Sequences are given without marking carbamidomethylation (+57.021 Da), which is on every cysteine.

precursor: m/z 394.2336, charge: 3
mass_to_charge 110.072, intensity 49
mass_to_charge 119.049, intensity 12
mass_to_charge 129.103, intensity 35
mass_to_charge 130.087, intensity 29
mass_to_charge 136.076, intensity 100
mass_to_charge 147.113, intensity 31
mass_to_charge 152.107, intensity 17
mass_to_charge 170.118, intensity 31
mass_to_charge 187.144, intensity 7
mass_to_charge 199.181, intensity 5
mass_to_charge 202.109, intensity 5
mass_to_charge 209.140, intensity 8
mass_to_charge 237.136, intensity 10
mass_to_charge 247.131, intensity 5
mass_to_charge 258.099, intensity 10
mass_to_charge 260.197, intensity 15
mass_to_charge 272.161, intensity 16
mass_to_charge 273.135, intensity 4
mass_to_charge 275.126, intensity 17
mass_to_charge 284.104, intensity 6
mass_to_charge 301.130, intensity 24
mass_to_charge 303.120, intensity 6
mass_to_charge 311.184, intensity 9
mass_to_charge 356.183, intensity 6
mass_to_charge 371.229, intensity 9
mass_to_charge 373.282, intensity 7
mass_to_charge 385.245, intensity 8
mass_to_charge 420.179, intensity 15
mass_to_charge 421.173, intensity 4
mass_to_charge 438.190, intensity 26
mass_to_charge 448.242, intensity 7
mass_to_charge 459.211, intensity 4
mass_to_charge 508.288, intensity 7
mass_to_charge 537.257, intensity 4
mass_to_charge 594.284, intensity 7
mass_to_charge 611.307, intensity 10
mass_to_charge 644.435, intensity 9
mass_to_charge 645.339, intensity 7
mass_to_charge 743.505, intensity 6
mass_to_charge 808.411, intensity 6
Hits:
* YHHVGK(hib)LLK [0.90]
Calculated mass: 1179.6764 Da; Error: +2.2 ppm; Bond coverage: 7 of 8; Protein match: Membrane-associated progesterone receptor component 1 (Pgrmc1, O55022); Taxon: Mus musculus; Observed mass: 1179.679 Da; Order not fixed by the main ion series: Y1-H2
Assigned peaks: 110.072 = immonium H, 129.103 = y1-H2O, 130.087 = y1-NH3, 136.076 = immonium Y, 147.113 = y1, 187.144 = y3++, 209.140 = internal HV-CO, 237.136 = internal HV, 247.131 = internal HH-CO, 260.197 = y2, 272.161 = internal GK(hib), 273.135 = a2, 275.126 = internal HH, 301.130 = b2, 371.229 = internal VGK(hib), 373.282 = y3, 385.245 = internal GK(hib)L, 420.179 = b3-H2O, 438.190 = b3, 508.288 = internal HVGK(hib), 537.257 = b4, 594.284 = b5, 644.435 = y5, 743.505 = y6, 808.411 = b6

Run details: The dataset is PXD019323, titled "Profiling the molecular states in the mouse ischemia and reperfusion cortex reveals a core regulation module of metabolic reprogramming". The sample derives from Mus musculus. The proteins underwent trypsin digestion. The measurements used Q Exactive Plus as the mass spectrometer and HCD for fragmentation.